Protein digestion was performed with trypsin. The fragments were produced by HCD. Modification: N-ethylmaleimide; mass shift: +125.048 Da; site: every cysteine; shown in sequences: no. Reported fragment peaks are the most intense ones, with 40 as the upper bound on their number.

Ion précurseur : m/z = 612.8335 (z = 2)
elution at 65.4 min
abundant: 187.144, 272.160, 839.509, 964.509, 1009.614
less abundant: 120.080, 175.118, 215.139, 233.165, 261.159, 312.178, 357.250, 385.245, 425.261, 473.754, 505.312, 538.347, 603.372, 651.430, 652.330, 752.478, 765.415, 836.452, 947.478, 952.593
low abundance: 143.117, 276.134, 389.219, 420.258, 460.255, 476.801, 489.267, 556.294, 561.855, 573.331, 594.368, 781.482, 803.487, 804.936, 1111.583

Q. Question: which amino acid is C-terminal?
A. Lysine, written K.

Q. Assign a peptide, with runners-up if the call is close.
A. LFQAIYNLDK (confidence 99%)

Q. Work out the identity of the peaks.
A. 489.267 [y4+]; 652.330 [y5+]; 765.415 [y6+]; 836.452 [y7+]; 964.509 [y8+]; 1111.583 [y9+]; 556.294 [y9++]; 261.159 [b2+]; 389.219 [b3+]; 460.255 [b4+]; 947.478 [y8-NH3+]; 473.754 [y8-H2O++]; 233.165 [a2+]; 120.080 [Imm-F]
Likely also present: TLGISTILIHR, 2+, precursor 612.38. Ions: 175.118 [y1+]; 215.139 [b2+]; 272.160 [b3+]; 312.178 [y2+]; 385.245 [b4+]; 425.261 [y3+]; 538.347 [y4+]; 651.430 [y5+]; 752.478 [y6+]; 839.509 [y7+]; 952.593 [y8+]; 1009.614 [y9+]